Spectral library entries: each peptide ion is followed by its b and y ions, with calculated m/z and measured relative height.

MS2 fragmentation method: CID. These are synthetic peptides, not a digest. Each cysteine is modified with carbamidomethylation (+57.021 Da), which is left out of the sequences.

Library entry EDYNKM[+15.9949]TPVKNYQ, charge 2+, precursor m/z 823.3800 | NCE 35
    245.077 : 14 <b_2>
    310.140 : 15 <y_2>
    374.703 : 2 <y_6^2+>
    399.160 : 4 <b_6^2+>
    408.140 : 39 <b_3>
    424.183 : 42 <y_3>
    425.227 : 12 <y_7^2+>
    522.183 : 42 <b_4>
    552.278 : 264 <y_4>
    562.792 : 40 <y_9^2+>
    611.792 : 108 <b_10^2+>
    619.814 : 68 <y_10^2+>
    650.278 : 68 <b_5>
    651.346 : 100 <y_5>
    701.345 : 999 <y_11^2+>
    748.399 : 512 <y_6>
    750.345 : 336 <b_12^2+>
    758.859 : 140 <y_12^2+>
    797.313 : 414 <b_6>
    849.446 : 159 <y_7>
    898.361 : 262 <b_7>
    995.414 : 20 <b_8>
    996.482 : 206 <y_8>
    1094.482 : 195 <b_9>
    1124.577 : 82 <y_9>
    1222.577 : 264 <b_10>
    1238.620 : 56 <y_10>
    1336.620 : 45 <b_11>
    1401.683 : 10 <y_11>
    1499.683 : 8 <b_12>

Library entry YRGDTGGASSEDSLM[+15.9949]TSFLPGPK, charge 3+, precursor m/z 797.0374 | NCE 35
    244.166 : 35 <y_2>
    256.166 : 3 <y_5^2+>
    297.138 : 7 <b_5^2+>
    301.187 : 48 <y_3>
    320.172 : 37 <b_2>
    354.159 : 8 <b_7^2+>
    373.216 : 26 <y_7^2+>
    377.193 : 15 <b_3>
    389.678 : 29 <b_8^2+>
    398.240 : 892 <y_4>
    433.194 : 27 <b_9^2+>
    476.710 : 41 <b_10^2+>
    492.220 : 63 <b_4>
    497.257 : 106 <y_9^2+>
    511.324 : 387 <y_5>
    541.231 : 70 <b_11^2+>
    553.799 : 88 <y_10^2+>
    593.268 : 65 <b_5>
    597.315 : 113 <y_11^2+>
    598.744 : 124 <b_12^2+>
    642.260 : 231 <b_13^2+>
    650.289 : 105 <b_6>
    658.392 : 482 <y_6>
    698.802 : 285 <b_14^2+>
    707.311 : 123 <b_7>
    719.350 : 145 <y_13^2+>
    745.424 : 570 <y_7>
    772.320 : 818 <b_15^2+>
    778.348 : 999 <b_8>
    806.382 : 35 <y_15^2+>
    822.844 : 77 <b_16^2+>
    846.472 : 686 <y_8>
    865.380 : 87 <b_9>
    866.360 : 285 <b_17^2+>
    870.411 : 70 <y_17^2+>
    898.922 : 64 <y_18^2+>
    939.894 : 303 <b_18^2+>
    949.446 : 53 <y_19^2+>
    952.412 : 112 <b_10>
    993.507 : 582 <y_9>
    996.436 : 763 <b_19^2+>
    1035.470 : 55 <y_21^2+>
    1044.963 : 47 <b_20^2+>
    1073.473 : 115 <b_21^2+>
    1081.454 : 158 <b_11>
    1106.591 : 121 <y_10>
    1113.521 : 15 <y_22^2+>
    1193.623 : 75 <y_11>
    1196.481 : 137 <b_12>
    1283.513 : 55 <b_13>
    1308.650 : 61 <y_12>
    1396.598 : 94 <b_14>
    1437.693 : 14 <y_13>

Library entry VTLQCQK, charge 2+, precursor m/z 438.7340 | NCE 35
    147.113 : 125 <y_1>
    201.123 : 435 <b_2>
    275.171 : 51 <y_2>
    282.134 : 6 <y_4^2+>
    314.207 : 131 <b_3>
    338.676 : 376 <y_5^2+>
    389.200 : 189 <y_6^2+>
    435.202 : 15 <y_3>
    442.266 : 8 <b_4>
    563.261 : 397 <y_4>
    602.297 : 72 <b_5>
    676.345 : 999 <y_5>
    730.355 : 90 <b_6>
    777.392 : 155 <y_6>

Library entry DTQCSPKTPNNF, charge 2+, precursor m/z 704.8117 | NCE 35
    217.082 : 7 <b_2>
    280.129 : 37 <y_2>
    345.140 : 47 <b_3>
    394.172 : 13 <y_3>
    409.179 : 3 <b_7^2+>
    409.214 : 3 <y_7^2+>
    491.225 : 457 <y_4>
    505.171 : 196 <b_4>
    508.229 : 4 <b_9^2+>
    532.745 : 10 <y_9^2+>
    565.251 : 41 <b_10^2+>
    592.203 : 429 <b_5>
    592.273 : 429 <y_5>
    596.774 : 150 <y_10^2+>
    622.272 : 710 <b_11^2+>
    647.298 : 49 <y_11^2+>
    689.256 : 33 <b_6>
    720.367 : 56 <y_6>
    817.351 : 999 <b_7>
    817.420 : 999 <y_7>
    904.452 : 406 <y_8>
    918.399 : 663 <b_8>
    1015.451 : 14 <b_9>
    1064.483 : 243 <y_9>
    1129.494 : 115 <b_10>
    1192.542 : 8 <y_10>
    1243.537 : 7 <b_11>

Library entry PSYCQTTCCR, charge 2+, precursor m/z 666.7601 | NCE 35
    335.150 : 144 <y_2>
    348.155 : 103 <b_3>
    349.141 : 8 <y_5^2+>
    413.171 : 9 <y_6^2+>
    493.186 : 127 <y_7^2+>
    495.180 : 436 <y_3>
    508.186 : 176 <b_4>
    574.718 : 394 <y_8^2+>
    596.228 : 676 <y_4>
    618.234 : 183 <y_9^2+>
    636.245 : 226 <b_5>
    697.276 : 999 <y_5>
    737.292 : 106 <b_6>
    825.334 : 890 <y_6>
    838.340 : 53 <b_7>
    985.365 : 955 <y_7>
    998.371 : 47 <b_8>
    1148.428 : 610 <y_8>
    1158.401 : 46 <b_9>
    1235.460 : 279 <y_9>

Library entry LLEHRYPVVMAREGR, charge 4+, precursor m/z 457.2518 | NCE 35
    173.100 : 7 <y_4^3+>
    175.119 : 17 <y_1>
    181.095 : 2 <y_3^2+>
    217.131 : 1 <b_5^3+>
    227.175 : 308 <b_2>
    232.140 : 128 <y_2>
    240.459 : 4 <y_6^3+>
    247.142 : 17 <b_4^2+>
    259.146 : 4 <y_4^2+>
    273.482 : 5 <y_7^3+>
    306.504 : 2 <y_8^3+>
    325.193 : 112 <b_5^2+>
    336.859 : 6 <b_8^3+>
    338.855 : 271 <y_9^3+>
    356.218 : 54 <b_3>
    360.185 : 47 <y_6^2+>
    361.183 : 26 <y_3>
    369.882 : 10 <b_9^3+>
    393.210 : 299 <y_10^3+>
    406.724 : 302 <b_6^2+>
    409.719 : 241 <y_7^2+>
    413.562 : 47 <b_10^3+>
    445.243 : 381 <y_11^3+>
    489.275 : 52 <b_12^3+>
    493.277 : 44 <b_4>
    504.785 : 52 <b_8^2+>
    507.779 : 999 <y_9^2+>
    517.284 : 9 <y_4>
    533.944 : 35 <y_13^3+>
    551.296 : 27 <b_14^3+>
    554.319 : 19 <b_9^2+>
    588.321 : 11 <y_5>
    589.311 : 219 <y_10^2+>
    619.839 : 54 <b_10^2+>
    649.378 : 44 <b_5>
    655.358 : 6 <b_11^2+>
    667.362 : 10 <y_11^2+>
    719.362 : 10 <y_6>
    800.412 : 3 <y_13^2+>
    812.441 : 49 <b_6>
    818.430 : 3 <y_7>
    826.440 : 1 <b_14^2+>
    1107.631 : 1 <b_9>

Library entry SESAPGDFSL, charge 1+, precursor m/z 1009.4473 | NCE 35
    304.114 : 1 <b_3>
    366.202 : 1 <y_3>
    375.151 : 10 <b_4>
    472.204 : 5 <b_5>
    481.229 : 1 <y_4>
    529.225 : 6 <b_6>
    538.251 : 4 <y_5>
    635.304 : 999 <y_6>
    644.252 : 42 <b_7>
    706.341 : 133 <y_7>
    791.321 : 106 <b_8>
    793.373 : 65 <y_8>
    878.353 : 121 <b_9>
    922.415 : 1 <y_9>

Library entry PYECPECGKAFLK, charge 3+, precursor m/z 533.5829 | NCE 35
    204.136 : 1 <y_3^2+>
    239.655 : 1 <y_4^2+>
    260.197 : 23 <y_2>
    261.123 : 170 <b_2>
    332.213 : 15 <y_6^2+>
    390.166 : 110 <b_3>
    407.265 : 32 <y_3>
    412.228 : 120 <y_7^2+>
    476.750 : 9 <y_8^2+>
    478.302 : 66 <y_4>
    525.276 : 291 <y_9^2+>
    550.197 : 185 <b_4>
    561.223 : 4 <b_9^2+>
    596.742 : 82 <b_10^2+>
    605.291 : 460 <y_10^2+>
    606.397 : 83 <y_5>
    647.249 : 21 <b_5>
    663.419 : 107 <y_6>
    669.813 : 999 <y_11^2+>
    670.276 : 999 <b_11^2+>
    726.818 : 35 <b_12^2+>
    751.344 : 823 <y_12^2+>
    776.292 : 109 <b_6>
    823.449 : 137 <y_7>
    936.323 : 40 <b_7>
    952.492 : 12 <y_8>
    993.344 : 12 <b_8>
    1049.545 : 126 <y_9>
    1121.439 : 5 <b_9>
    1192.476 : 17 <b_10>
    1209.575 : 7 <y_10>
    1339.545 : 2 <b_11>

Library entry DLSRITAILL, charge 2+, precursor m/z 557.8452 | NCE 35
    229.118 : 17 <b_2>
    245.186 : 223 <y_2>
    293.171 : 1 <b_5^2+>
    316.150 : 1 <b_3>
    358.270 : 32 <y_3>
    379.214 : 17 <b_7^2+>
    400.274 : 3 <y_7^2+>
    429.307 : 52 <y_4>
    435.756 : 279 <b_8^2+>
    472.251 : 13 <b_4>
    492.298 : 999 <b_9^2+>
    500.332 : 4 <y_9^2+>
    530.355 : 31 <y_5>
    585.336 : 26 <b_5>
    643.439 : 5 <y_6>
    686.383 : 70 <b_6>
    757.420 : 104 <b_7>
    799.540 : 4 <y_7>
    870.504 : 659 <b_8>
    886.572 : 18 <y_8>
    983.588 : 82 <b_9>

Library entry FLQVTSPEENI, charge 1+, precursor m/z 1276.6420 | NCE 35
    375.187 : 23 <y_3>
    389.218 : 9 <b_3>
    488.287 : 132 <b_4>
    504.230 : 28 <y_4>
    601.283 : 999 <y_5>
    676.366 : 223 <b_6>
    688.315 : 492 <y_6>
    773.419 : 172 <b_7>
    789.362 : 214 <y_7>
    888.431 : 65 <y_8>
    902.462 : 30 <b_8>
    1016.490 : 143 <y_9>
    1031.504 : 150 <b_9>
    1129.573 : 146 <y_10>
    1145.547 : 99 <b_10>

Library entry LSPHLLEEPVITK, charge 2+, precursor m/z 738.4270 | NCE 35
    248.160 : 27 <y_2>
    298.176 : 5 <b_3>
    331.205 : 1 <b_6^2+>
    361.245 : 22 <y_3>
    395.727 : 1 <b_7^2+>
    408.229 : 3 <y_7^2+>
    435.235 : 27 <b_4>
    460.248 : 2 <b_8^2+>
    460.313 : 2 <y_4>
    508.774 : 3 <b_9^2+>
    521.313 : 6 <y_9^2+>
    548.319 : 71 <b_5>
    557.366 : 107 <y_5>
    558.308 : 29 <b_10^2+>
    589.843 : 136 <y_10^2+>
    614.850 : 5 <b_11^2+>
    638.369 : 999 <y_11^2+>
    661.403 : 60 <b_6>
    665.374 : 7 <b_12^2+>
    681.885 : 29 <y_12^2+>
    686.408 : 178 <y_6>
    790.446 : 45 <b_7>
    815.451 : 160 <y_7>
    919.488 : 63 <b_8>
    928.535 : 291 <y_8>
    1016.541 : 2 <b_9>
    1041.619 : 198 <y_9>
    1115.609 : 29 <b_10>
    1178.678 : 55 <y_10>
    1228.694 : 51 <b_11>
    1275.731 : 15 <y_11>
    1329.741 : 13 <b_12>
    1362.763 : 1 <y_12>